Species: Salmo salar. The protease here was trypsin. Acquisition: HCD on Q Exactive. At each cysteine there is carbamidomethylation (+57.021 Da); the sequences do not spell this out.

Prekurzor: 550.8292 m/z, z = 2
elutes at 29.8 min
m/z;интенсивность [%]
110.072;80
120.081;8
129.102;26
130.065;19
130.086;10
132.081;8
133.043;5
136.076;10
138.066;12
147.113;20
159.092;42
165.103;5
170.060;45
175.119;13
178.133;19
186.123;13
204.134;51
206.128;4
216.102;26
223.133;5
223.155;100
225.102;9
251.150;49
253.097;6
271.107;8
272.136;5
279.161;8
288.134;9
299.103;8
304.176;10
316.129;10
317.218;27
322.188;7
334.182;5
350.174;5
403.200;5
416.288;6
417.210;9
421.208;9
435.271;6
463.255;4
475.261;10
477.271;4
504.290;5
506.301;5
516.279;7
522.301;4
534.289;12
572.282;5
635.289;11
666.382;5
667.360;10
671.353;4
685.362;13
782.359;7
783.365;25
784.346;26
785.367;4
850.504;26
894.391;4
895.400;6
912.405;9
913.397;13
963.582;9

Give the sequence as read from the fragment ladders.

Precursor at m/z 550.8292 and 2+, hence neutral mass 1099.644 Da.

From a start of water plus a proton (19.018), the y ions read from the C-terminal end:
y1 147.113: +128.095 = K
y2 204.134: +57.021 = G
y3 317.218: +113.084 = L/I
y4 416.288: +99.070 = V
y6 666.382: +250.094 = tentatively S + Y, order unknown
y8 850.504: +184.122 = tentatively A + L/I, order unknown
y9 963.582: +113.078 = L/I
End of the y ladder to MH+: 137.07 = H

The b ions, taken from the N-terminus, build up from a proton (1.007):
b2 251.150: +250.143 = tentatively H + L/I, order unknown
b3 322.188: +71.038 = A
b4 435.271: +113.083 = L/I
b5 522.301: +87.030 = S
b6 685.362: +163.061 = Y

Match: HIALSYVIGK, calculated mass 1099.639 Da. The steps do not tell L from I, so the letters chosen there are not shown by the ladders.

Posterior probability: 99%
Peaks accounted for:
* 147.113 = y1
* 204.134 = y2
* 317.218 = y3
* 416.288 = y4
* 666.382 = y6
* 850.504 = y8
* 963.582 = y9
* 251.150 = b2
* 322.188 = b3
* 435.271 = b4
* 522.301 = b5
* 685.362 = b6
* 129.102 = y1-18
* 130.086 = y1-17
* 186.123 = y2-18
* 304.176 = b3-18
* 504.290 = b5-18
* 667.360 = b6-18
* 334.182 = b6-18^2
* 223.155 = a2
* 350.174 = int. SYV
* 463.255 = int. LSYV
* 110.072 = immonium H
* 136.076 = immonium Y